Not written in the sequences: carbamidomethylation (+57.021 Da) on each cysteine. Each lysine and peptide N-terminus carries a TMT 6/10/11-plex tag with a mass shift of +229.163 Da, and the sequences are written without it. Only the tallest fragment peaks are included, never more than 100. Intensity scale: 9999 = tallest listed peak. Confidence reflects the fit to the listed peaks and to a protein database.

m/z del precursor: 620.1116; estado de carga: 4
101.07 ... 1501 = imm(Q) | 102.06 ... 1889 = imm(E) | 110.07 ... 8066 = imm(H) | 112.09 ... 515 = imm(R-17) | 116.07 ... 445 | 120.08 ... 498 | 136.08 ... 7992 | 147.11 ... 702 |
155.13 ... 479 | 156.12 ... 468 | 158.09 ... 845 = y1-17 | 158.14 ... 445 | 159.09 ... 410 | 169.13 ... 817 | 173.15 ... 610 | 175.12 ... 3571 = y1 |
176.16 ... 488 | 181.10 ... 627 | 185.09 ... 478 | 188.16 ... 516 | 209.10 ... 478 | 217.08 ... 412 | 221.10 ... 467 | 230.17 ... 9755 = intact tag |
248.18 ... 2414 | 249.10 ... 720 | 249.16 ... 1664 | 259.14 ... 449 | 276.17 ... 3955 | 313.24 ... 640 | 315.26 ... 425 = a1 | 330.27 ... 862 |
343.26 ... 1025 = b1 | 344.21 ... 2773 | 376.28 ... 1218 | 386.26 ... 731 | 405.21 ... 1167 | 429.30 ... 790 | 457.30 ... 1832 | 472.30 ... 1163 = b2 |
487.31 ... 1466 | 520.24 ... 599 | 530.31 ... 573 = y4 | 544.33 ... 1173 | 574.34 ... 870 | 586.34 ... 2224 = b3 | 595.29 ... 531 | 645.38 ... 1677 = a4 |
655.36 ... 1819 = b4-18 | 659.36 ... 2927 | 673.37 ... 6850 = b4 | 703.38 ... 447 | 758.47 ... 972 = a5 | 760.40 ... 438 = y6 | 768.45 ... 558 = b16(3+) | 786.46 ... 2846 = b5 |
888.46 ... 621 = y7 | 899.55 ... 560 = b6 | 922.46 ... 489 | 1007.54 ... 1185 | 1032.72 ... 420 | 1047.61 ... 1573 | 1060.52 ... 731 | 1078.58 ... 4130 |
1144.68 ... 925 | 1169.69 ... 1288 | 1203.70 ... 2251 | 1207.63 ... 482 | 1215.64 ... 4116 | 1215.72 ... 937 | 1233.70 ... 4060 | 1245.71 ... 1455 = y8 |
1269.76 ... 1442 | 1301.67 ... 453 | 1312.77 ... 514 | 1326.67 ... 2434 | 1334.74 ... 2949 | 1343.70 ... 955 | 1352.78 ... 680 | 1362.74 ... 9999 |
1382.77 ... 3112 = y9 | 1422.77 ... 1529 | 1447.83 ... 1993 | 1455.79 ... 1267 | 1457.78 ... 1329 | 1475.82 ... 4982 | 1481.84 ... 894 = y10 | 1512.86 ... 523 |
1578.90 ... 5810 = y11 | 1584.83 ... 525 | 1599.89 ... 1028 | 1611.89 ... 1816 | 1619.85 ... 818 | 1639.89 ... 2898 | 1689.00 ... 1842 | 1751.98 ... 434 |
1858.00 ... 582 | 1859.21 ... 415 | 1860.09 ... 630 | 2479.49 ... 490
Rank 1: LENSIIPVHKQTENLQR - 99%
Theoretical neutral mass: 2476.4168 Da
Bond coverage: 13 of 16
Protein's organism: Homo sapiens

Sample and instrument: Source species: Homo sapiens. The sample: strain: iPSC line with NKX2-1 GFP and SFTPC tdTomato reporters; material: iPSC-derived alveolar epithelial type 2 cells; genotype: doxycycline-inducible KRAS G12D in AAVS1; extract: whole proteome; tmt mix: doxycycline vs vehicle. The proteins underwent trypsin digestion. For these measurements the instrument was Q Exactive HF-X. Peaks come from MaxQuant's processed lists, in which most multiply charged fragments are given as 1+.